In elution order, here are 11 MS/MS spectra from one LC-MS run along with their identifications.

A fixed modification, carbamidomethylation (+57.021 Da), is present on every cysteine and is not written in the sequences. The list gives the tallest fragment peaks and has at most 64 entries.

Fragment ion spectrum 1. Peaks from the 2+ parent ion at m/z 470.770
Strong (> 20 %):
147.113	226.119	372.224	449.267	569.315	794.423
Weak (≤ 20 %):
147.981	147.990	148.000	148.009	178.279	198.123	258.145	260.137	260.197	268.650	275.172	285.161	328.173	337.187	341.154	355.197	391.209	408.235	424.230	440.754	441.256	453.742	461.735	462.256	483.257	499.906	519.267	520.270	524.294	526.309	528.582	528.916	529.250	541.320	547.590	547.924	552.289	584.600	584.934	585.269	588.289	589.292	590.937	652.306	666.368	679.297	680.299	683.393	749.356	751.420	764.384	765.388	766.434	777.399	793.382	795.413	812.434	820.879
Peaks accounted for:
mz,ion
147.113,y1 +K
275.172,y2 +Q
372.224,y3 +P
328.173,b3 +NRG
441.256,b4 +L
569.315,b5 +Q
285.161,b5^2
666.368,b6 +P
794.423,b7 +Q
258.145,y2-17
355.197,y3-17
483.257,y4-17
424.230,b4-17
552.289,b5-17
777.399,b7-17
541.320,a5
766.434,a7
462.256,precursor-17^2
198.123,internal QP-28
226.119,internal QP
Best candidate: NRGLQPQK (almost certain)
Matched intensity: 50%
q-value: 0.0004
Residues the ladder does not order: N1-G3

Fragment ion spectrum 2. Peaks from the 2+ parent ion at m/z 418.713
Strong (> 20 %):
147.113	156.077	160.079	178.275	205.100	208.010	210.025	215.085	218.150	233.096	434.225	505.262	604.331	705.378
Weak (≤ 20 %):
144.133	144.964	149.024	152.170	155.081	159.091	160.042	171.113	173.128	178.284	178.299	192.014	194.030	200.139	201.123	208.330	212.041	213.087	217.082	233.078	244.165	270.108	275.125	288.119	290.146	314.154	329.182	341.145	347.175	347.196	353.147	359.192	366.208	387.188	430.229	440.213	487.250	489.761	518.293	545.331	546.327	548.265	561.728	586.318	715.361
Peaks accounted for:
mz,ion
147.113,y1 +K
218.150,y2 +A
347.196,y3 +E
434.225,y4 +S
505.262,y5 +A
604.331,y6 +V
705.378,y7 +T
233.096,b2 +MT
200.139,y2-18
201.123,y2-17
329.182,y3-18
487.250,y5-18
586.318,y6-18
215.085,b2-18
314.154,b3-18
205.100,a2
171.113,internal VA
217.082,internal SE
270.108,internal ASE-18
288.119,internal ASE
359.192,internal TVAS
387.188,internal VASE
Best candidate: MTVASEAK (almost certain)
Matched intensity: 57%
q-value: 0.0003
Protein's organism: Homo sapiens
Residues the ladder does not order: none

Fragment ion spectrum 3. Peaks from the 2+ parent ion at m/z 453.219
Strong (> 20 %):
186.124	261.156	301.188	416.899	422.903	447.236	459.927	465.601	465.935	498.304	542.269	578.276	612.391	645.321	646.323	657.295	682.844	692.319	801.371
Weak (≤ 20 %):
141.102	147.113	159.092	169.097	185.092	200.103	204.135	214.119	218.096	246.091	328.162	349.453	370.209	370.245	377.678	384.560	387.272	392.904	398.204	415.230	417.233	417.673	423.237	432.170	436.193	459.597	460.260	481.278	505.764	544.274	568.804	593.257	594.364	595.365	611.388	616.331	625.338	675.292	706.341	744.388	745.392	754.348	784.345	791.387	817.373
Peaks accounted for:
mz,ion
147.113,y1 +K
261.156,y2 +N
447.236,y3 +W
578.276,y4 +M
692.319,y5 +N
791.387,y6 +V
214.119,b2 +NV
328.162,b3 +N
675.292,y5-17
186.124,a2
432.170,internal NMW
159.092,immonium W
Best candidate: NVNMWNK (almost certain)
Matched intensity: 27%
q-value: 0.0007
Residues the ladder does not order: none
Probable co-eluting peptide: KLQQLVTENPGK, 3+, precursor 452.26. Ions: y2 204.135, y3 301.188, b3 370.245, y4 415.230, b4 498.304, y5 544.274, b5 611.388, y6 645.321, y7 744.388

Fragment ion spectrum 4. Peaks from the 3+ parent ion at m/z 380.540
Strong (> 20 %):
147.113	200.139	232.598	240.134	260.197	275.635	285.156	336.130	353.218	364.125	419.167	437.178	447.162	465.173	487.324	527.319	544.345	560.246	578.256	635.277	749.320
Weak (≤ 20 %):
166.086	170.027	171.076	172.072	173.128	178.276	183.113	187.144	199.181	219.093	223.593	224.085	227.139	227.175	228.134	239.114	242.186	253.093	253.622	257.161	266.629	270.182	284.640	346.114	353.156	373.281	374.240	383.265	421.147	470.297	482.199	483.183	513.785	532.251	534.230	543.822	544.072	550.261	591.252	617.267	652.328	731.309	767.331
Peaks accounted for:
mz,ion
147.113,y1 +K
260.197,y2 +I
373.281,y3 +I
187.144,y3^2
487.324,y4 +N
544.345,y5 +G
483.183,b4
767.331,b7 +LGN
242.186,y2-18
470.297,y4-17
527.319,y5-17
364.125,b3-18
465.173,b4-18
578.256,b5-18
635.277,b6-18
749.320,b7-18
172.072,internal GN
199.181,internal II-28
200.139,internal NI-28
227.175,internal II
228.134,internal NI
239.114,internal HT
253.093,internal DH
285.156,internal LGN
Best candidate: EDHTLGNIIK (almost certain)
Matched intensity: 53%
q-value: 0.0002
Residues the ladder does not order: E1-T4

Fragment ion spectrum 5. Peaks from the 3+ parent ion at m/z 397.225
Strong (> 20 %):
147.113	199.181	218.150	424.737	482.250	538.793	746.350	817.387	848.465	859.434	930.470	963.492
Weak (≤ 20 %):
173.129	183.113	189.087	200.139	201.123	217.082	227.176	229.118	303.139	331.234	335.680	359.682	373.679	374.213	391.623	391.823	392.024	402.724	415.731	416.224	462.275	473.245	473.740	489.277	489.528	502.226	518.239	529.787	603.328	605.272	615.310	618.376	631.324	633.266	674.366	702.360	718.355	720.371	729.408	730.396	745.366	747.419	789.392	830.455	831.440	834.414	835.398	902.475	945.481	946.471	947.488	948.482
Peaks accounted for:
mz,ion
147.113,y1 +K
218.150,y2 +A
331.234,y3 +L
462.275,y4 +M
618.376,y5 +R
747.419,y6 +E
374.213,y6^2
848.465,y7 +T
424.737,y7^2
963.492,y8 +D
482.250,y8^2
538.793,y9^2 +L
227.176,b2 +IL
859.434,b7
200.139,y2-18
201.123,y2-17
729.408,y6-18
730.396,y6-17
830.455,y7-18
831.440,y7-17
415.731,y7-18^2
416.224,y7-17^2
945.481,y8-18
946.471,y8-17
473.245,y8-18^2
473.740,y8-17^2
529.787,y9-18^2
199.181,a2
189.087,internal DT-28
217.082,internal DT
229.118,internal LD
502.226,internal DTER
518.239,internal TERM
Best candidate: ILDTERMLAK (almost certain)
Matched intensity: 66%
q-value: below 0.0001
Residues the ladder does not order: none

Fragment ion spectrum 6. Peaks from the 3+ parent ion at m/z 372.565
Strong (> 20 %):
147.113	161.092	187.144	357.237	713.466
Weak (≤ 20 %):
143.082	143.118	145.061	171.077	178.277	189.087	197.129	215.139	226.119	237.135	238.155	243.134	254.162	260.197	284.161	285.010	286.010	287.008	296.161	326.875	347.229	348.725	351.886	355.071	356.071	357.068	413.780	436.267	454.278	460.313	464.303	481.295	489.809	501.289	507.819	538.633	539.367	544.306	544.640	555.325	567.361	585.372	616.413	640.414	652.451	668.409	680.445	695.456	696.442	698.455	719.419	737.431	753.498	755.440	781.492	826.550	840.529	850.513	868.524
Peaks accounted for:
mz,ion
147.113,y1 +K
260.197,y2 +L
347.229,y3 +S
460.313,y4 +I
616.413,y5 +R
713.466,y6 +P
357.237,y6^2
826.550,y7 +L
413.780,y7^2
464.303,y8^2 +T
507.819,y9^2 +S
189.087,b2 +TS
695.456,y6-18
696.442,y6-17
348.725,y6-17^2
171.077,b2-18
161.092,a2
187.144,internal TL-28
197.129,internal TL-18
215.139,internal TL
254.162,internal PR
454.278,internal PRIS
567.361,internal PRISL
Best candidate: TSTLPRISLK (almost certain)
Matched intensity: 68%
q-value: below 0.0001
Protein's organism: Homo sapiens
Residues the ladder does not order: none

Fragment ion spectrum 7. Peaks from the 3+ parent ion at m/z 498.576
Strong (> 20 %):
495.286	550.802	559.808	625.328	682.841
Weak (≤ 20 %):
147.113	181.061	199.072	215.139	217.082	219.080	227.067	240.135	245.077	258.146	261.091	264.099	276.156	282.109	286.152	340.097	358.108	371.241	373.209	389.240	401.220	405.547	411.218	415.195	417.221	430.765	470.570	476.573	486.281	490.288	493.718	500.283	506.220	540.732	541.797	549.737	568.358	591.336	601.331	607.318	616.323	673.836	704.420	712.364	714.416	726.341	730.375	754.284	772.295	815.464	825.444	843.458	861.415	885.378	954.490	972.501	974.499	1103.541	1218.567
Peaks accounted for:
mz,ion
147.113,y1 +K
276.156,y2 +E
389.240,y3 +L
490.288,y4 +T
591.336,y5 +T
704.420,y6 +I
430.765,y7^2 +R
495.286,y8^2 +E
559.808,y9^2 +E
625.328,y10^2 +M
417.221,y10^3
682.841,y11^2 +D
245.077,b2 +ED
1218.567,b10
258.146,y2-18
486.281,y8-18^2
550.802,y9-18^2
616.323,y10-18^2
673.836,y11-18^2
227.067,b2-18
358.108,b3-18
772.295,b6-18
885.378,b7-18
493.718,b8-18^2
217.082,a2
215.139,internal IT
261.091,internal ME
286.152,internal ER
371.241,internal RIT
415.195,internal EER
500.283,internal ERIT
Best candidate: EDMEERITTLEK (almost certain)
Matched intensity: 73%
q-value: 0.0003
Residues the ladder does not order: none

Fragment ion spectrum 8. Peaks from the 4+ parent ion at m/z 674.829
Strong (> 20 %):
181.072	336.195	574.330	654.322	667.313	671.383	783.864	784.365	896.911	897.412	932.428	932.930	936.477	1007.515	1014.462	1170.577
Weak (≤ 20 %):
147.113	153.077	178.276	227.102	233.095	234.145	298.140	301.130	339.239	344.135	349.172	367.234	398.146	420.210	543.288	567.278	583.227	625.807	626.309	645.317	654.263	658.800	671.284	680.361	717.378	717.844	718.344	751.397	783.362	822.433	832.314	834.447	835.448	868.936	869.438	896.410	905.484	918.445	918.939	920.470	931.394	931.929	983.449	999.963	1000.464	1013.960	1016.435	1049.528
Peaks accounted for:
mz,ion
147.113,y1 +K
574.330,y5
671.383,y6 +P
336.195,y6^2
834.447,y7 +Y
905.484,y8 +A
931.394,b8
717.844,b12^2
783.362,b13^2 +M
896.410,b15^2 +PE
931.929,b16^2 +A
667.313,b6-18
298.140,internal PEA
835.448,y7 iso1
Best candidate: TRPSENMDSRFLMPEAYPSSPRK (highly likely)
Matched intensity: 24%
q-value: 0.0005
Protein's organism: Homo sapiens
Residues the ladder does not order: T1-D8, S9-L12, P14-E15, S19-R22

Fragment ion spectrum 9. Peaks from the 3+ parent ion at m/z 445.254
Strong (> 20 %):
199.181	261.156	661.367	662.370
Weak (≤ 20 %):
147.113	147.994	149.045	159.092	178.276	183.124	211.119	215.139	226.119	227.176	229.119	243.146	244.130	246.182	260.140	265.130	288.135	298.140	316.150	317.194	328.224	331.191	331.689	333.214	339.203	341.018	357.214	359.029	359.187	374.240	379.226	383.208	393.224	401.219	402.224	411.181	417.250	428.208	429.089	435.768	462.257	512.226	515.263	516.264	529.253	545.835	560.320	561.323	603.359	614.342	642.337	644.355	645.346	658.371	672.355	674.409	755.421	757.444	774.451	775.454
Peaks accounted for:
mz,ion
147.113,y1 +K
246.182,y2 +V
333.214,y3 +S
462.257,y4 +E
561.323,y5 +V
674.409,y6 +L
545.835,y9^2 +FRI
529.253,b4-18
265.130,b4-18^2
642.337,b5-18
755.421,b6-18
Best candidate: ENFRILVESVK (highly likely)
Matched intensity: 12%
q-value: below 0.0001
Protein's organism: Homo sapiens
Residues the ladder does not order: E1-N2, F3-I5
Probable co-eluting peptide: LITWLNK, 2+, precursor 444.27. Ions: b2 227.176, y2 261.156, b3 328.224, y3 374.240, y4 560.320, y5 661.367, y6 774.451

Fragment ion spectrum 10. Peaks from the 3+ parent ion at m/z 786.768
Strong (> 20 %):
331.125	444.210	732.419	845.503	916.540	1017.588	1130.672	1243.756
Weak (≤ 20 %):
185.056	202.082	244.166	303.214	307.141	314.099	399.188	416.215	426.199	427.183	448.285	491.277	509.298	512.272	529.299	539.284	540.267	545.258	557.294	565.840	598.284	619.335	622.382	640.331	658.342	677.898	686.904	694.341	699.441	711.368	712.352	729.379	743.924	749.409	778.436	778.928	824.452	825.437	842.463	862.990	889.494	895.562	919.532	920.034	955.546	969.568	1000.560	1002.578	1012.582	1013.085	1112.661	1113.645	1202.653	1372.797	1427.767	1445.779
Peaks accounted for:
mz,ion
244.166,y2 +PK
699.441,y7
895.562,y9 +PV
448.285,y9^2
862.990,y16^2
919.532,y17^2 +L
1012.582,y19^2 +SV
1202.653,b12
920.034,y17^2 iso1
1013.085,y19^2 iso1
Best candidate: GGGYSVLIREGLTCPVGIALTPK (highly likely)
Matched intensity: 7%
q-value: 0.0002
Residues the ladder does not order: G1-Y4, S5-V6, I8-L12, T13-C14, P15-V16, G17-T21, P22-K23

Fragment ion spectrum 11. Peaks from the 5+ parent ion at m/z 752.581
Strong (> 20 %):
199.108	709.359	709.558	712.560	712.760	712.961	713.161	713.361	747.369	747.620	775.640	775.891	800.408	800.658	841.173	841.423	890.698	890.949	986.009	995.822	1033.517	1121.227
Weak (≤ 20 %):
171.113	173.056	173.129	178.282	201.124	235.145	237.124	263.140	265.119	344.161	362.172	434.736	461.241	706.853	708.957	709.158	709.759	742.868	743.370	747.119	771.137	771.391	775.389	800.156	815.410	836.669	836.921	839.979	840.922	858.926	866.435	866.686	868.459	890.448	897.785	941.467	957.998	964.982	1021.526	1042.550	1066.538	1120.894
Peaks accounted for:
mz,ion
868.459,y7
434.736,y7^2
964.982,y16^2
1021.526,y17^2 +L
941.467,y23^3
995.822,y24^3 +Y
1033.517,y25^3 +L
1066.538,y26^3 +V
1120.894,y27^3 +Y
712.560,y29^5 +PT
201.124,b2 +LS
173.129,a2
712.760,y29^5 iso1
712.961,y29^5 iso2
713.161,y29^5 iso3
1121.227,y27^3 iso1
Best candidate: LSPTYVLYMACRYVLSNQYRPDISPTERTHK (highly likely)
Matched intensity: 38%
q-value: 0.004
Protein's organism: Homo sapiens
Residues the ladder does not order: L1-S2, P3-T4, M9-V14, S16-S24, P25-K31

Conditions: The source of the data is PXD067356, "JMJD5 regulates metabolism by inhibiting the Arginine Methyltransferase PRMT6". Organisms in this study: Homo sapiens and Mus musculus. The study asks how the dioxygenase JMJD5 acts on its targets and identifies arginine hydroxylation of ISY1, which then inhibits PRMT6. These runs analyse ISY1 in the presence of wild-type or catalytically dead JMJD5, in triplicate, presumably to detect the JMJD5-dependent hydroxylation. Conditions of this sample: genotype: JMJD5 wild type. Cleavage enzyme: trypsin. Instrument used: Orbitrap Fusion Lumos. Fragmentation used: HCD.